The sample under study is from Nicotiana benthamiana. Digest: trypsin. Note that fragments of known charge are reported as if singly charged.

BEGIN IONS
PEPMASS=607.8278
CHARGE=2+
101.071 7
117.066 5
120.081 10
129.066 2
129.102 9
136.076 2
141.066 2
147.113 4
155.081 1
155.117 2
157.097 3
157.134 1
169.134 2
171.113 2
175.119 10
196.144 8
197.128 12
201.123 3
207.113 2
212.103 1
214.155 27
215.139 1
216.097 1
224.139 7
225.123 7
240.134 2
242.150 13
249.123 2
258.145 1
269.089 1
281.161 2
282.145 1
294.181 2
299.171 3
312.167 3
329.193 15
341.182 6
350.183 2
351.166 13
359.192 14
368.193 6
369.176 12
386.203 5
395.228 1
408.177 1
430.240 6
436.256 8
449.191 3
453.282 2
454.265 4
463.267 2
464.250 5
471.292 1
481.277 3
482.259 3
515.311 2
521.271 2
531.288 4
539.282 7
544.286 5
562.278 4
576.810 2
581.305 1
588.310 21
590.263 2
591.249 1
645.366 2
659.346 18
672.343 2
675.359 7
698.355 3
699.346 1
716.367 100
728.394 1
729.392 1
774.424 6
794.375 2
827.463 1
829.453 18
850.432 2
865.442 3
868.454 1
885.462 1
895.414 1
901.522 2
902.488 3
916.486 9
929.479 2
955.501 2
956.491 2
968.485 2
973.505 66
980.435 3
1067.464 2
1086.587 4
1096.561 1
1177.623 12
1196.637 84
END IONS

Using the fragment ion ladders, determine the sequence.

Charge 2+ and m/z 607.8278 put the neutral mass of the precursor at 1213.641 Da.

From the C-terminus, the y series, with water plus one proton (19.018) as its origin:
y1 175.119: +156.101 = R
y3 329.193: +154.074 = a gap that fits G + P (order open)
y4 430.240: +101.047 = T
y5 531.288: +101.048 = T
y6 588.310: +57.022 = G
y7 659.346: +71.036 = A
y8 716.367: +57.021 = G
y9 829.453: +113.086 = L/I
y10 916.486: +87.033 = S
y11 973.505: +57.019 = G
y12 1086.587: +113.082 = L/I
Taking the last y ion from MH+ leaves 128.06 = Q

b-ion ladder, read starting at the N-terminus, from a single proton (1.007):
b2 242.150: +241.143 = a gap that fits L/I + Q (order open)
b3 299.171: +57.021 = G
b4 386.203: +87.032 = S

So far the sequence reads QLGSLGAGTT(154.074 Da)R, with masses in place of the unread parts. Any L could be I.

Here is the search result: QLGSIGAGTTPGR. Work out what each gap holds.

PG weighs 154.074, for the gap of 154.074.
Total: 1213.641 Da calculated, 1213.641 Da from the precursor.

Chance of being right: 99%
Ion assignments: 101.071 (a1), 129.066 (GA internal), 155.081 (PG internal), 171.113 (LG internal), 175.119 (y1), 201.123 (SI internal), 214.155 (a2), 224.139 (b2-H2O), 225.123 (b2-NH3), 240.134 (LGS-H2O internal), 242.150 (b2), 258.145 (LGS internal), 281.161 (b3-H2O), 282.145 (b3-NH3), 299.171 (b3), 312.167 (y3-NH3), 329.193 (y3), 368.193 (b4-H2O), 369.176 (b4-NH3), 386.203 (b4), 430.240 (y4), 481.277 (b5-H2O), 482.259 (b5-NH3), 531.288 (y5), 539.282 (b6-NH3), 588.310 (y6), 659.346 (y7), 698.355 (y8-H2O), 699.346 (y8-NH3), 716.367 (y8), 829.453 (y9), 868.454 (b10-H2O), 916.486 (y10), 955.501 (y11-H2O), 973.505 (y11), 1086.587 (y12)